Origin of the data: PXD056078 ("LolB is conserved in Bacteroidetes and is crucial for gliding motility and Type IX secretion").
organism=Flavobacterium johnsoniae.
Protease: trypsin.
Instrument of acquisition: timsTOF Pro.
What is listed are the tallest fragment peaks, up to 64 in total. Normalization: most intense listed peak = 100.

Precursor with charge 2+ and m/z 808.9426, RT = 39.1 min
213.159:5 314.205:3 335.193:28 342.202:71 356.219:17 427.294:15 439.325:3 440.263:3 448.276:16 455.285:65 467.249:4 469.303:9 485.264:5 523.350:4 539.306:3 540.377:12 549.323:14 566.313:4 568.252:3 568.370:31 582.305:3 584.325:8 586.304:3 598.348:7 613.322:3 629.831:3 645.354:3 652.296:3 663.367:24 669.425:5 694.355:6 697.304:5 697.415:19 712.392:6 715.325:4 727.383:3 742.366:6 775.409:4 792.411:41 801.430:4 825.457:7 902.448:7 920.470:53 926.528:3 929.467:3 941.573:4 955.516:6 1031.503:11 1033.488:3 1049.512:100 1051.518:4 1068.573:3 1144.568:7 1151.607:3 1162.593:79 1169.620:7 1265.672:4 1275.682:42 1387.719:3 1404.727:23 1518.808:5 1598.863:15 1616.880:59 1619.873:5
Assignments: 1049.512 y9+ | 1162.593 y10+ | 342.202 b3+ | 455.285 b4+ | 1616.880 parent+ | 920.470 y8+ | 1275.682 y11+ | 792.411 y7+ | 568.370 b5+ | 335.193 y3+ | 663.367 y6+ | 1404.727 y12+ | 697.415 b6+ | 356.219 internal LEI | 448.276 y4+ | 427.294 a4+ | 549.323 y5+ | 540.377 a5+ | 1031.503 y9-H2O+ | 469.303 internal LEIL | 902.448 y8-H2O+ | 1169.620 b10+ | 694.355 y12-NH3++ | 485.264 internal EILE | 213.159 b2+ | 1265.672 b11-NH3+ | 1051.518 b9-NH3+ | 1151.607 b10-H2O+ | 629.831 y11-NH3++ | 314.205 a3+ | 645.354 y6-H2O+
Proposed sequence: VLEILEQENTITSK
Match probability: 99%
Elemental formula: C70H121N17O26
Monoisotopic mass: 1615.8669 Da
Precursor mass error: +2.3 ppm
Matched intensity: 84%
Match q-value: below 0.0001
Protein: ATP-binding cassette, subfamily B, MsbA (SAMN05444388_10396, A0A1M5KJ47)
Residues: 345-358
Order taken from the database: V1-L2, T12-K14